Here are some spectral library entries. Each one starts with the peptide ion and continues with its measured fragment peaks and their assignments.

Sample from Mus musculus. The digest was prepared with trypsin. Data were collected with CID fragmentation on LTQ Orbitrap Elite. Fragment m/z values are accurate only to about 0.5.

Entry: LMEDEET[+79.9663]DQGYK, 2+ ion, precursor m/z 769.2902
367.18 71 y3
478.23 58 y4-NH3
489.03 40
495.26 90 y4
589.47 75
598.32 36 y10-H3PO4++
610.28 88 y5
618.32 47 b5
638.59 49
647.33 137 y10++
653.44 211
664.36 48
670.38 73
671.32 77
693.41 69 y6-H3PO4
701.97 63
702.87 65
703.94 93 y11-H2O++
706.88 40
711.47 432
712.52 151
713.40 50
715.62 54
720.10 999 parent-H3PO4++
720.78 520
721.51 63
724.85 90
730.29 106
731.08 146
736.24 350
737.09 150
740.47 106
744.37 122
745.47 82
746.77 61
747.51 81
748.41 41
749.61 68
750.47 61
751.49 142
752.30 51
753.11 44
756.42 74
757.62 43
760.11 419 parent-H2O++
760.84 119
791.25 84 y6
792.33 40 y6 iso1
902.04 63
920.36 69 y7
945.33 45 b8-H3PO4
1031.32 63 y8-H2O
1032.31 42
1043.26 74 b8
1073.41 37 b9-H3PO4
1164.38 142 y9
1165.45 91 y9 iso1
1171.40 67 b9
1195.43 53 y10-H3PO4
1275.43 129 y10-H2O
1276.37 51
1293.38 135 y10
1294.42 46 y10 iso1
1391.45 45 b11
Probability: 0.99